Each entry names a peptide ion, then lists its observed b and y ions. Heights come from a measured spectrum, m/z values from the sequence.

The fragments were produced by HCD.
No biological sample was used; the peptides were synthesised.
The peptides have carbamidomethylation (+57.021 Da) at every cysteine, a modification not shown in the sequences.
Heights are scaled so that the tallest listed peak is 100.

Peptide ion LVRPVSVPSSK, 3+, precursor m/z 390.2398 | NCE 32
Peak: 147.113 / 33 (y(1)), Peak: 185.134 / 3 (b(3)(2+)), Peak: 209.618 / 30 (y(4)(2+)), Peak: 213.160 / 4 (b(2)), Peak: 234.145 / 34 (y(2)), Peak: 321.177 / 36 (y(3)), Peak: 326.711 / 4 (b(6)(2+)), Peak: 369.261 / 17 (b(3)),
Peak: 418.230 / 100 (y(4)), Peak: 466.314 / 2 (b(4)), Peak: 478.780 / 12 (y(9)(2+)), Peak: 528.314 / 23 (y(10)(2+)), Peak: 565.382 / 13 (b(5)), Peak: 604.330 / 4 (y(6)), Peak: 652.414 / 65 (b(6)), Peak: 751.482 / 6 (b(7)),
Peak: 800.451 / 2 (y(8))

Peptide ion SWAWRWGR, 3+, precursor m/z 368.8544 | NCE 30
Peak: 175.119 / 9 (y(1)), Peak: 232.140 / 2 (y(2)), Peak: 274.119 / 6 (b(2)), Peak: 287.664 / 3 (y(4)(2+)), Peak: 380.704 / 12 (y(5)(2+)), Peak: 416.222 / 100 (y(6)(2+)), Peak: 418.220 / 10 (y(3)), Peak: 509.262 / 16 (y(7)(2+))

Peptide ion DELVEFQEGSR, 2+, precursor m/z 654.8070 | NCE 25
Peak: 175.119 / 2 (y(1)), Peak: 245.077 / 61 (b(2)), Peak: 262.151 / 2 (y(2)), Peak: 319.172 / 9 (y(3)), Peak: 358.161 / 70 (b(3)), Peak: 362.175 / 1 (y(6)(2+)), Peak: 426.696 / 1 (y(7)(2+)), Peak: 448.215 / 10 (y(4)),
Peak: 457.229 / 19 (b(4)), Peak: 476.230 / 3 (y(8)(2+)), Peak: 532.772 / 8 (y(9)(2+)), Peak: 576.274 / 15 (y(5)), Peak: 586.272 / 6 (b(5)), Peak: 597.293 / 1 (y(10)(2+)), Peak: 723.342 / 40 (y(6)), Peak: 733.340 / 2 (b(6)),
Peak: 852.385 / 100 (y(7)), Peak: 861.399 / 1 (b(7)), Peak: 951.453 / 48 (y(8)), Peak: 990.441 / 1 (b(8)), Peak: 1064.537 / 11 (y(9))

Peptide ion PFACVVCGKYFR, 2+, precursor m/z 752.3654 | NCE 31
Peak: 175.119 / 16 (y(1)), Peak: 245.128 / 71 (b(2)), Peak: 316.166 / 54 (b(3)), Peak: 322.187 / 8 (y(2)), Peak: 415.703 / 1 (y(6)(2+)), Peak: 465.237 / 2 (y(7)(2+)), Peak: 476.196 / 39 (b(4)), Peak: 485.251 / 21 (y(3)),
Peak: 514.771 / 4 (y(8)(2+)), Peak: 575.265 / 25 (b(5)), Peak: 594.786 / 22 (y(9)(2+)), Peak: 613.346 / 7 (y(4)), Peak: 630.305 / 50 (y(10)(2+)), Peak: 670.367 / 32 (y(5)), Peak: 674.333 / 12 (b(6)), Peak: 703.839 / 43 (y(11)(2+)),
Peak: 830.398 / 76 (y(6)), Peak: 834.364 / 3 (b(7)), Peak: 891.385 / 1 (b(8)), Peak: 929.466 / 100 (y(7)), Peak: 1019.480 / 4 (b(9)), Peak: 1028.535 / 52 (y(8)), Peak: 1182.543 / 2 (b(10)), Peak: 1188.565 / 61 (y(9)),
Peak: 1259.602 / 89 (y(10)), Peak: 1329.612 / 3 (b(11)), Peak: 1406.671 / 20 (y(11))

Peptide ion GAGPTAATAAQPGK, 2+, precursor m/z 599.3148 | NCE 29
Peak: 129.066 / 6 (b(2)), Peak: 147.113 / 7 (y(1)), Peak: 186.087 / 5 (b(3)), Peak: 204.134 / 8 (y(2)), Peak: 283.140 / 5 (b(4)), Peak: 301.187 / 100 (y(3)), Peak: 384.188 / 8 (b(5)), Peak: 429.246 / 10 (y(4)),
Peak: 455.225 / 22 (b(6)), Peak: 500.283 / 17 (y(5)), Peak: 506.775 / 72 (y(11)(2+)), Peak: 535.285 / 36 (y(12)(2+)), Peak: 571.320 / 21 (y(6)), Peak: 627.310 / 4 (b(8)), Peak: 672.367 / 51 (y(7)), Peak: 743.405 / 79 (y(8)),
Peak: 769.384 / 12 (b(10)), Peak: 814.442 / 36 (y(9)), Peak: 897.442 / 17 (b(11)), Peak: 915.489 / 17 (y(10)), Peak: 1012.542 / 4 (y(11)), Peak: 1069.564 / 4 (y(12))

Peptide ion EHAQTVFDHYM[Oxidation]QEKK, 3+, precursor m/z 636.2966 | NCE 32
Peak: 147.113 / 97 (y(1)), Peak: 267.109 / 100 (b(2)), Peak: 275.208 / 46 (y(2)), Peak: 338.146 / 37 (b(3)), Peak: 490.237 / 25 (y(7)(2+)), Peak: 621.285 / 17 (y(9)(2+)), Peak: 666.321 / 12 (b(6)), Peak: 670.819 / 16 (y(10)(2+)),
Peak: 721.343 / 32 (y(11)(2+)), Peak: 785.372 / 17 (y(12)(2+)), Peak: 820.891 / 62 (y(13)(2+)), Peak: 842.408 / 29 (y(6)), Peak: 928.416 / 16 (b(8)), Peak: 979.467 / 14 (y(7))

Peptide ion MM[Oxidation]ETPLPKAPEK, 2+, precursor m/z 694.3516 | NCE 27
Peak: 147.113 / 8 (y(1)), Peak: 276.155 / 2 (y(2)), Peak: 279.083 / 42 (b(2)), Peak: 373.208 / 33 (y(3)), Peak: 408.126 / 21 (b(3)), Peak: 440.269 / 3 (y(8)(2+)), Peak: 444.245 / 12 (y(4)), Peak: 490.792 / 5 (y(9)(2+)),
Peak: 509.173 / 37 (b(4)), Peak: 555.314 / 4 (y(10)(2+)), Peak: 572.340 / 2 (y(5)), Peak: 606.226 / 2 (b(5)), Peak: 621.299 / 2 (b(11)(2+)), Peak: 628.831 / 20 (y(11)(2+)), Peak: 669.393 / 47 (y(6)), Peak: 719.310 / 10 (b(6)),
Peak: 782.477 / 3 (y(7)), Peak: 816.363 / 1 (b(7)), Peak: 879.530 / 100 (y(8)), Peak: 944.458 / 1 (b(8)), Peak: 980.578 / 23 (y(9)), Peak: 1015.495 / 14 (b(9)), Peak: 1109.620 / 34 (y(10)), Peak: 1241.590 / 6 (b(11)),
Peak: 1256.656 / 2 (y(11))

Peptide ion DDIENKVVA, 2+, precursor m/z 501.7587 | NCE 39
Peak: 189.123 / 72 (y(2)), Peak: 231.061 / 94 (b(2)), Peak: 344.145 / 57 (b(3)), Peak: 358.167 / 10 (b(6)(2+)), Peak: 416.287 / 12 (y(4)), Peak: 473.188 / 43 (b(4)), Peak: 530.330 / 14 (y(5)), Peak: 587.231 / 23 (b(5)),
Peak: 659.372 / 14 (y(6)), Peak: 715.326 / 18 (b(6)), Peak: 814.394 / 100 (b(7))

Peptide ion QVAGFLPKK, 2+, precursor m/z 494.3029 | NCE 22
Peak: 147.113 / 20 (y(1)), Peak: 228.134 / 47 (b(2)), Peak: 275.208 / 3 (y(2)), Peak: 299.171 / 8 (b(3)), Peak: 345.221 / 5 (y(6)(2+)), Peak: 356.193 / 2 (b(4)), Peak: 372.261 / 35 (y(3)), Peak: 380.739 / 23 (y(7)(2+)),
Peak: 421.250 / 2 (b(8)(2+)), Peak: 430.274 / 2 (y(8)(2+)), Peak: 503.261 / 3 (b(5)), Peak: 616.345 / 7 (b(6)), Peak: 632.413 / 6 (y(5)), Peak: 689.434 / 26 (y(6)), Peak: 760.472 / 100 (y(7)), Peak: 859.540 / 5 (y(8))

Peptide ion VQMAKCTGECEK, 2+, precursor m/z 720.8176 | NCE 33
Peak: 147.113 / 23 (y(1)), Peak: 228.134 / 100 (b(2)), Peak: 359.175 / 35 (b(3)), Peak: 436.186 / 19 (y(3)), Peak: 607.254 / 37 (y(10)(2+)), Peak: 622.250 / 20 (y(5)), Peak: 671.283 / 10 (y(11)(2+)), Peak: 723.298 / 22 (y(6)),
Peak: 883.328 / 61 (y(7)), Peak: 1011.423 / 44 (y(8)), Peak: 1082.460 / 45 (y(9)), Peak: 1213.501 / 82 (y(10)), Peak: 1294.522 / 6 (b(11))

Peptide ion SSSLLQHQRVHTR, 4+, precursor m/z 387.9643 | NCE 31
Peak: 175.071 / 10 (b(2)), Peak: 175.119 / 14 (y(1)), Peak: 276.167 / 3 (y(2)), Peak: 311.842 / 4 (y(7)(3+)), Peak: 334.701 / 4 (y(5)(2+)), Peak: 354.529 / 1 (y(8)(3+)), Peak: 392.223 / 9 (y(9)(3+)), Peak: 398.730 / 15 (y(6)(2+)),
Peak: 413.226 / 4 (y(3)), Peak: 429.918 / 6 (y(10)(3+)), Peak: 458.929 / 5 (y(11)(3+)), Peak: 467.260 / 45 (y(7)(2+)), Peak: 512.294 / 4 (y(4)), Peak: 531.289 / 56 (y(8)(2+)), Peak: 587.831 / 100 (y(9)(2+)), Peak: 644.373 / 22 (y(10)(2+)),
Peak: 668.395 / 1 (y(5)), Peak: 687.889 / 7 (y(11)(2+))

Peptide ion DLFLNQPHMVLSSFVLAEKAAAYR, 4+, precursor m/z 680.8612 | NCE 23
Peak: 175.119 / 2 (y(1)), Peak: 229.118 / 27 (b(2)), Peak: 376.187 / 14 (b(3)), Peak: 489.271 / 3 (b(4)), Peak: 603.314 / 1 (b(5)), Peak: 664.024 / 12 (y(18)(3+)), Peak: 706.880 / 2 (y(13)(2+)), Peak: 744.725 / 33 (y(20)(3+)),
Peak: 763.422 / 4 (y(14)(2+)), Peak: 782.419 / 49 (y(21)(3+)), Peak: 808.431 / 2 (y(7)), Peak: 831.442 / 100 (y(22)(3+)), Peak: 849.442 / 2 (b(23)(3+)), Peak: 995.533 / 4 (y(18)(2+))

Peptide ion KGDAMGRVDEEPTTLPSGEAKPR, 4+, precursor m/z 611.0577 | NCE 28
Peak: 175.119 / 5 (y(1)), Peak: 236.156 / 2 (y(4)(2+)), Peak: 272.172 / 4 (y(2)), Peak: 301.151 / 2 (b(3)), Peak: 329.188 / 4 (y(6)(2+)), Peak: 372.704 / 2 (y(7)(2+)), Peak: 400.267 / 2 (y(3)), Peak: 418.566 / 2 (y(12)(3+)),
Peak: 421.230 / 100 (y(8)(2+)), Peak: 465.727 / 2 (b(9)(2+)), Peak: 471.304 / 5 (y(4)), Peak: 477.772 / 7 (y(9)(2+)), Peak: 530.248 / 4 (b(10)(2+)), Peak: 594.769 / 26 (b(11)(2+)), Peak: 627.346 / 5 (y(12)(2+)), Peak: 643.296 / 5 (b(12)(2+)),
Peak: 657.368 / 12 (y(6)), Peak: 693.820 / 18 (b(13)(2+)), Peak: 744.343 / 52 (b(14)(2+)), Peak: 771.709 / 9 (y(22)(3+)), Peak: 800.885 / 33 (b(15)(2+)), Peak: 841.453 / 60 (y(8))

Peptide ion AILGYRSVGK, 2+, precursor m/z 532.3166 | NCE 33
Peak: 147.113 / 8 (y(1)), Peak: 185.128 / 45 (b(2)), Peak: 204.134 / 13 (y(2)), Peak: 298.213 / 3 (b(3)), Peak: 303.203 / 1 (y(3)), Peak: 383.714 / 6 (y(7)(2+)), Peak: 390.235 / 3 (y(4)), Peak: 440.256 / 59 (y(8)(2+)),
Peak: 496.798 / 11 (y(9)(2+)), Peak: 518.297 / 1 (b(5)), Peak: 546.336 / 4 (y(5)), Peak: 674.398 / 2 (b(6)), Peak: 709.399 / 10 (y(6)), Peak: 761.430 / 3 (b(7)), Peak: 766.421 / 81 (y(7)), Peak: 860.499 / 4 (b(8)),
Peak: 879.505 / 100 (y(8)), Peak: 917.520 / 4 (b(9)), Peak: 992.589 / 2 (y(9))